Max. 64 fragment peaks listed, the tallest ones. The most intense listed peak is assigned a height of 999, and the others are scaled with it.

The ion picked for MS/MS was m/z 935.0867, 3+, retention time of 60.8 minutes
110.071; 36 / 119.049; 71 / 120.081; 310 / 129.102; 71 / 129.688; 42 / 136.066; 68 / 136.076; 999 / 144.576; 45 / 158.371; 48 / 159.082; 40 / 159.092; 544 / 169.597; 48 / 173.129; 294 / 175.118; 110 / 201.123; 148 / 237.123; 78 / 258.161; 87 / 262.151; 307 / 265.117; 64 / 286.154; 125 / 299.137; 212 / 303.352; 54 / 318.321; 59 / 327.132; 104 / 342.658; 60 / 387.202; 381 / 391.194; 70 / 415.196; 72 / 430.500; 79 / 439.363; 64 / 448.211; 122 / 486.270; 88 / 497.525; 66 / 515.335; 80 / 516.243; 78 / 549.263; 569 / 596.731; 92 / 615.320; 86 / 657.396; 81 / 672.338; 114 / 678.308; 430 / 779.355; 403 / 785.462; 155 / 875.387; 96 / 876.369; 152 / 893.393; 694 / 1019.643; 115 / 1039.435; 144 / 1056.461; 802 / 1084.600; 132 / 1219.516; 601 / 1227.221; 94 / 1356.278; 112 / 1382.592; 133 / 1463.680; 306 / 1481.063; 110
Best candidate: TVWVEGLSEDGFTYYYNTETGESR
Posterior probability: 99%
Modifications: none | Calculated mass: 2802.2297 Da | Precursor error: +3.1 ppm | Share of listed intensity explained: 79% | Cleavages seen: 16 of 23 | Source protein: WW domain-binding protein 4 (WBP4, O75554) | Position in protein: 167-190 | Protein's organism: Homo sapiens | Neutral mass: 2802.238 Da | Order taken from the database: T1-V2, L7-T13
Assigned peaks:
110.071; 36 = none / 119.049; 71 = none / 120.081; 310 = imm. F / 129.102; 71 = none / 129.688; 42 = none / 136.066; 68 = none / 136.076; 999 = imm. Y / 144.576; 45 = none / 158.371; 48 = none / 159.082; 40 = none / 159.092; 544 = imm. W / 169.597; 48 = none / 173.129; 294 = a2 / 175.118; 110 = y1 / 201.123; 148 = b2 / 237.123; 78 = internal TY-CO / 258.161; 87 = internal VW-CO / 262.151; 307 = y2 / 265.117; 64 = internal TY / 286.154; 125 = internal VW / 299.137; 212 = internal YY-CO / 303.352; 54 = none / 318.321; 59 = none / 327.132; 104 = internal YY / 342.658; 60 = none / 387.202; 381 = b3 / 391.194; 70 = y3 / 415.196; 72 = internal WVE / 430.500; 79 = none / 439.363; 64 = none / 448.211; 122 = y4 / 486.270; 88 = b4 / 497.525; 66 = none / 515.335; 80 = none / 516.243; 78 = none / 549.263; 569 = y5 / 596.731; 92 = none / 615.320; 86 = b5 / 657.396; 81 = none / 672.338; 114 = b6 / 678.308; 430 = y6 / 779.355; 403 = y7 / 785.462; 155 = none / 875.387; 96 = y8-H2O / 876.369; 152 = y8-NH3 / 893.393; 694 = y8 / 1019.643; 115 = none / 1039.435; 144 = y9-NH3 / 1056.461; 802 = y9 / 1084.600; 132 = none / 1219.516; 601 = y10 / 1227.221; 94 = none / 1356.278; 112 = none / 1382.592; 133 = y11 / 1463.680; 306 = none / 1481.063; 110 = none

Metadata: The sample was prepared from Homo sapiens. The proteins were cleaved with trypsin. Acquired with HCD fragmentation.